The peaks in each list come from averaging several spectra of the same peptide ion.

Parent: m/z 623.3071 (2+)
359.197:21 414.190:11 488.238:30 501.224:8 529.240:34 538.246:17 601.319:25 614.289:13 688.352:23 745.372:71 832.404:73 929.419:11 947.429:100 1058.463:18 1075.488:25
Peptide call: GLQDSGSIESPR
Estimated probability: 99%
Chemical formula: C50H84N16O21; Matched intensity: 100%; Order not shown by the fragments: G1-L2, S10-R12
Fragment annotation:
359.197 21 y3
414.190 11 b4
488.238 30 y4
501.224 8 b5
529.240 34 y10-H2O++
538.246 17 y10++
601.319 25 y5
614.289 13 precursor-H2O++
688.352 23 y6
745.372 71 y7
832.404 73 y8
929.419 11 y9-H2O
947.429 100 y9
1058.463 18 y10-NH3
1075.488 25 y10

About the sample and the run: The material is from Zea mays. The fragments were produced by CID.